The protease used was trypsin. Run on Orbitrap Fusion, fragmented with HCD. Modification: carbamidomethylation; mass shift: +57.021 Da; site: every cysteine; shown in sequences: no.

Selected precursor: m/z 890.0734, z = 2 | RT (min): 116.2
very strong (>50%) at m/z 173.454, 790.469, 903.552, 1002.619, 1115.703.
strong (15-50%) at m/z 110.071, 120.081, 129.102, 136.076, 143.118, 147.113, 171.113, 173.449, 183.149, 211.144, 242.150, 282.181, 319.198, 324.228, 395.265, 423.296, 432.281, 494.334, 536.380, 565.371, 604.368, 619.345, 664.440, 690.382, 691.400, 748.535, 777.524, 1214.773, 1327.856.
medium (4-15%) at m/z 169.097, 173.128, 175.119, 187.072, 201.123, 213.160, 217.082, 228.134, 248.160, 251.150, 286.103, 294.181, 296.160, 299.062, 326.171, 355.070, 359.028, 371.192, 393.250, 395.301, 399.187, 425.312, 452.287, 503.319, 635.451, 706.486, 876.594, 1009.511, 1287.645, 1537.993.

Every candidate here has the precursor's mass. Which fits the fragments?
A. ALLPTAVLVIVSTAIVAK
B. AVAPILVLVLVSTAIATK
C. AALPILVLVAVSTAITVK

B: AVAPILVLVLVSTAIATK. In terms of matched b and y ions, the counts are 2 for A, 21 for B and 1 for C.

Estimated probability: 99%
Peak assignments: 129.102 [y(1)-H2O], 143.118 [a(2)], 147.113 [y(1)], 169.097 [internal-AP], 171.113 [b(2)], 183.149 [internal-PI-CO], 211.144 [internal-PI], 213.160 [internal-LV], 242.150 [b(3)], 248.160 [y(2)], 282.181 [internal-API], 319.198 [y(3)], 324.228 [internal-PIL], 395.265 [internal-APIL], 423.296 [internal-PILV], 425.312 [internal-LVLV], 432.281 [y(4)], 452.287 [b(5)], 503.319 [y(5)], 536.380 [internal-PILVL], 565.371 [b(6)], 604.368 [y(6)], 635.451 [internal-PILVLV], 664.440 [b(7)], 691.400 [y(7)], 777.524 [b(8)], 790.469 [y(8)], 876.594 [b(9)], 903.552 [y(9)], 1002.619 [y(10)], 1115.703 [y(11)], 1214.773 [y(12)], 1327.856 [y(13)], 1537.993 [y(15)]